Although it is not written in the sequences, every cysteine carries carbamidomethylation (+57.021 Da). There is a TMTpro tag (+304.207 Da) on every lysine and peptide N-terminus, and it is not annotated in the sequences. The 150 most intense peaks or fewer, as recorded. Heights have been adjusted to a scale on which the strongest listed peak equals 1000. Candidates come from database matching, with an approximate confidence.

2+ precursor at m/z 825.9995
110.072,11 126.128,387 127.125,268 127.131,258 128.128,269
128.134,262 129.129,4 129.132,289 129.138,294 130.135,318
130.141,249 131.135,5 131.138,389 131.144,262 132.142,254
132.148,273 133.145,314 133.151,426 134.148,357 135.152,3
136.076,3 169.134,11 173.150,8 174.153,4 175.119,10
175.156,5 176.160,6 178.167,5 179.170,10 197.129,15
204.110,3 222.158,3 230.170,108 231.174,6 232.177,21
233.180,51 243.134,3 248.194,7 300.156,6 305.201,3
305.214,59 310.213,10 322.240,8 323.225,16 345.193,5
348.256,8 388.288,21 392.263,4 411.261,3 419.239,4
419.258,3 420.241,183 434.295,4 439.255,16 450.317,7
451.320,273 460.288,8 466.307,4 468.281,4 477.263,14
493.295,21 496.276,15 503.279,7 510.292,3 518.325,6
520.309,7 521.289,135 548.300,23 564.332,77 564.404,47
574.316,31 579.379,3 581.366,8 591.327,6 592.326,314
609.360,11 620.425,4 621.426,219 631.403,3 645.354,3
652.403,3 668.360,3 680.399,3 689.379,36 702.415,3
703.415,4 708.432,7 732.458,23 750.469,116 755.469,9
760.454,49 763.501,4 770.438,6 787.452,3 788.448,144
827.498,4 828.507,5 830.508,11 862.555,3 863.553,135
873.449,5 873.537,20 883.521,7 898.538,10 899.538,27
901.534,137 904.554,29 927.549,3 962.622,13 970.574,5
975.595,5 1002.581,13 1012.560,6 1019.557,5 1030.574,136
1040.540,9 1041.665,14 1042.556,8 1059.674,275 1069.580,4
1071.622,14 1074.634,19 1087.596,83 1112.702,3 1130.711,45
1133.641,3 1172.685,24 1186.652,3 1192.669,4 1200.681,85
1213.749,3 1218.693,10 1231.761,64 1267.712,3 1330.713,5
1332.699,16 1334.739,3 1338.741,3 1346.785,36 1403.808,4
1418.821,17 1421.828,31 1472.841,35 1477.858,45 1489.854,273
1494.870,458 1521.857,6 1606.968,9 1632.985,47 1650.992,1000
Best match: DTAPVLEGIK
Confidence: 99%
Mods: only the fixed ones
Chemical formula: C62[13C]14H129N13[15N]4O22
Intensity explained: 84%
Bonds covered: 9 of 9
Protein: Mitochondrial proton/calcium exchanger protein-like (LOC103055850, A0A9F5MYE3)
Residues: 527-536
Peak labels:
tag reporter	126.128
tag reporter	127.125
tag reporter	127.131
tag reporter	128.128
tag reporter	128.134
tag reporter	129.129
tag reporter	129.132
tag reporter	129.138
tag reporter	130.135
tag reporter	130.141
tag reporter	131.135
tag reporter	131.138
tag reporter	131.144
tag reporter	132.142
tag reporter	132.148
tag reporter	133.145
tag reporter	133.151
tag reporter	134.148
tag reporter	135.152
internal PV-CO	169.134
internal PV	197.129
internal LE	243.134
internal LEG	300.156
intact tag	305.214
internal PVL	310.213
b1	420.241
y1-NH3	434.295
internal PVLE	439.255
y1	451.320
a2	493.295
internal PVLEG	496.276
b2-H2O	503.279
b2	521.289
a3	564.332
y2	564.404
b3-H2O	574.316
b3	592.326
internal PVLEGI	609.360
y3	621.426
b4	689.379
y4-H2O	732.458
y4	750.469
a5	760.454
b5-H2O	770.438
b5	788.448
y5	863.553
a6	873.537
b6-H2O	883.521
b6	901.534
y6	962.622
a7	1002.581
b7-H2O	1012.560
b7	1030.574
y7-H2O	1041.665
y7	1059.674
b8-H2O	1069.580
b8	1087.596
y8-H2O	1112.702
y8	1130.711
a9	1172.685
b9	1200.681
y9-H2O	1213.749
y9	1231.761
precursor	1650.992

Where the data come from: The sample was prepared from Python bivittatus. The sample: material: heart ventricle tissue; mixed: pooled feeding timepoints (TMT multiplex). Protein cleavage by trypsin. The peptides were measured on Q Exactive HF-X. Note that fragments of known charge are reported as if singly charged.